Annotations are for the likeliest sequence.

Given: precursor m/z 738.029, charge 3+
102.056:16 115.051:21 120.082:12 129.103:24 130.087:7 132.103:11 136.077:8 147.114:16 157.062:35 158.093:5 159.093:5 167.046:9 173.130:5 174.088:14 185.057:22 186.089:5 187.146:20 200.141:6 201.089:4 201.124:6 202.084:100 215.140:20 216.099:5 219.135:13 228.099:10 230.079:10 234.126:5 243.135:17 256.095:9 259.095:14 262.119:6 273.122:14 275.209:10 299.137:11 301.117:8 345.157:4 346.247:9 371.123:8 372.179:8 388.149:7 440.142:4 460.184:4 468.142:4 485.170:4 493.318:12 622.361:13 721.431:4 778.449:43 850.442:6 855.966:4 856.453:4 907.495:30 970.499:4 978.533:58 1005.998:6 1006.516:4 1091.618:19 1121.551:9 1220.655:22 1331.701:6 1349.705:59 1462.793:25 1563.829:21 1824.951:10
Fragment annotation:
y1 147.114
y2 275.209
y3 346.247
y4 493.318
y5 622.361
y6 721.431
y7 778.449
y8 907.495
y9 978.533
y10 1091.618
y11 1220.655
y12 1349.705
y13 1462.793
y14 1563.829
y15^2+ 855.966
y16 1824.951
y17^2+ 970.499
y18^2+ 1005.998
b2 202.084
b3 273.122
b4 388.149
y1-18 129.103
y1-17 130.087
y12-18 1331.701
b2-17 185.057
b3-17 256.095
b4-17 371.123
b5-17 485.170
a2 174.088
internal NA-28 158.093
internal NA 186.089
internal TI-28 187.146
internal AK 200.141
internal AE 201.089
internal TI 215.140
internal DN 230.079
internal NF-28 234.126
internal IE 243.135
internal EE 259.095
internal NF 262.119
internal NAD 301.117
internal IEE 372.179
imm(E) 102.056
imm(F) 120.082
Hits: {"SNADNFTIEEIAEGVEFAKK": "firm, 99%"}
Modifications: none; Elemental formula: C97H150N24O35; Monoisotopic mass: 2211.0695 Da; Explained intensity: 80%; Cleavages seen: 18 of 19; From protein: tRNA hydroxylation protein P1 (trhP1, O32034); Protein positions: 56-75; Organism: Bacillus subtilis; Precursor neutral mass: 2211.065 Da; Stretches of unproven order: S1-N2

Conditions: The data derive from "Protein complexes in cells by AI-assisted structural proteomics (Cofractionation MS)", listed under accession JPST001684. Sample: Bacillus subtilis subsp. subtilis str. 168. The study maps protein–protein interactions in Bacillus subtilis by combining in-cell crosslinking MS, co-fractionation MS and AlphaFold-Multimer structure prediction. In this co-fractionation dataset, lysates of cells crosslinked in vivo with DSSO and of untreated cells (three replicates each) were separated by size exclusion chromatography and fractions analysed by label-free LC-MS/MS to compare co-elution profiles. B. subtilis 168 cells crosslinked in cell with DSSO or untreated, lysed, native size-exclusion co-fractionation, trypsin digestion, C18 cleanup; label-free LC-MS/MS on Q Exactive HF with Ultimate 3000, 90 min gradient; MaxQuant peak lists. Recorded for this sample: strain: 168. The protease here was trypsin.